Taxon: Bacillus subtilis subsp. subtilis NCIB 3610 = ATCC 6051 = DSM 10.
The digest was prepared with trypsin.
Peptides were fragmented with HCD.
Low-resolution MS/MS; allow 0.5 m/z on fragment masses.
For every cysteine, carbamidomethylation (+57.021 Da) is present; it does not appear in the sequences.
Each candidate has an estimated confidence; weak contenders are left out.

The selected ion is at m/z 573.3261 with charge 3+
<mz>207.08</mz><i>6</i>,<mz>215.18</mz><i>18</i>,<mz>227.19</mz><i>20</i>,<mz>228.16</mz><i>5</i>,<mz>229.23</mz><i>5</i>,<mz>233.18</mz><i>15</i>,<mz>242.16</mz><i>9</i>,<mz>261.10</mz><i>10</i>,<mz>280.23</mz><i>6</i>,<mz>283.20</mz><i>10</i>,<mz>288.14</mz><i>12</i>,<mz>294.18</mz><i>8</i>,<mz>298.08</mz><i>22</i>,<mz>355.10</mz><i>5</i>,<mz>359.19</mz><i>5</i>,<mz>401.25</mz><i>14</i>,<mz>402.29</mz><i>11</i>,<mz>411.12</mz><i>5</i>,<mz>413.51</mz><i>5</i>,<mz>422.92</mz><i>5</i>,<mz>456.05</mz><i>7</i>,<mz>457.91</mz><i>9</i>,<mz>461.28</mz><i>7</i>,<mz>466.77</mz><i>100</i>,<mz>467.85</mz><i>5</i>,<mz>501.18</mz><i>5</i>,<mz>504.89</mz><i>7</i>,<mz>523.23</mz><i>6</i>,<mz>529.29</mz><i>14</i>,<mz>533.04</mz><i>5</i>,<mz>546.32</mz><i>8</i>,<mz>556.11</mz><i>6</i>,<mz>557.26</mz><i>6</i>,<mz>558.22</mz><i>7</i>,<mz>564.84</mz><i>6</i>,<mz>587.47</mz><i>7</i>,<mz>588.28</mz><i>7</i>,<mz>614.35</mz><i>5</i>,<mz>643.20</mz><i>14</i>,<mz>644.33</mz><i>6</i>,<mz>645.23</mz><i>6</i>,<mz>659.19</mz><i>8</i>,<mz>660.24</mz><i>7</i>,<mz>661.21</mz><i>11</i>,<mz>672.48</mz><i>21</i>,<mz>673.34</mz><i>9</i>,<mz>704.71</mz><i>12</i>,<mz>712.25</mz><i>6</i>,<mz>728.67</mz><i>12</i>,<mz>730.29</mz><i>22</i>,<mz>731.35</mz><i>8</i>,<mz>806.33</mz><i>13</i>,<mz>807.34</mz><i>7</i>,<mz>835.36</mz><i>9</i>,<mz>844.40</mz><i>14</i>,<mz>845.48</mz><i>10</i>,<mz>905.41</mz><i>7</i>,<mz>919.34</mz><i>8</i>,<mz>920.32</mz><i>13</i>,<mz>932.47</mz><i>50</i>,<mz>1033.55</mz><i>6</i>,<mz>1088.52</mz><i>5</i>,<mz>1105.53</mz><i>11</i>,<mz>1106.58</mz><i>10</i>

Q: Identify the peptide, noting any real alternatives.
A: AILTTLGGFNSNQLLR (confidence 99%)

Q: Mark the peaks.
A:
| m/z | ion |
|---|---|
| 280.23 | b3-H2O |
| 288.14 | y2 |
| 298.08 | b3 |
| 401.25 | y3 |
| 529.29 | y4 |
| 643.20 | y5 |
| 644.33 | y5 isotope |
| 659.19 | b13 2+ |
| 730.29 | y6 |
| 731.35 | y6 isotope |
| 844.40 | y7 |
| 1088.52 | y10-NH3 |
| 1105.53 | y10 |

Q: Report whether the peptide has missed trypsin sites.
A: No missed cleavages.

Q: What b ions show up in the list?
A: b3 and b13.